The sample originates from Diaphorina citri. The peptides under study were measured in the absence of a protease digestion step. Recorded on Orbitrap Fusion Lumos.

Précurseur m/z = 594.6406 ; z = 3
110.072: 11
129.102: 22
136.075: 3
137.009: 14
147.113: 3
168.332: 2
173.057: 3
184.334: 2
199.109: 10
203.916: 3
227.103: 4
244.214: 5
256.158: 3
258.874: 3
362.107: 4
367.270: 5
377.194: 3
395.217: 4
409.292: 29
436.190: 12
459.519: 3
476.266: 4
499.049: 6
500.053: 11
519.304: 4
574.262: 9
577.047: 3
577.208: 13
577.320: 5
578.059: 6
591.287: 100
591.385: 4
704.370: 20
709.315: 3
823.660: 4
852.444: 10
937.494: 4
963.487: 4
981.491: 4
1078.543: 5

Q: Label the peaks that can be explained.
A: 147.113 [y1+ +K] | 852.444 [y7+] | 981.491 [y8+ +E] | 1078.543 [y9+ +P] | 377.194 [b3+ +RGY] | 476.266 [b4+ +V] | 591.287 [b5+ +D] | 704.370 [b6+ +I] | 129.102 [y1-H2O+] | 963.487 [y8-H2O+] | 574.262 [b5-NH3+] | 173.057 [internal-GD] | 199.109 [internal-PE-CO] | 227.103 [internal-PE] | 136.075 [imm Y]

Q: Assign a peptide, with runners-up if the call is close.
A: RGYVDIPEGDEYKLK - 99%

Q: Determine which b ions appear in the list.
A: b3, b4, b5 and b6.

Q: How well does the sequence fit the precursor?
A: Referenced to the computed m/z of 594.6405, the error is +0.2 ppm.

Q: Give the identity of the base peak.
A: The peak at m/z 591.287 belongs to b5+, i.e. the first 5 residues (RGYVD), charge 1+.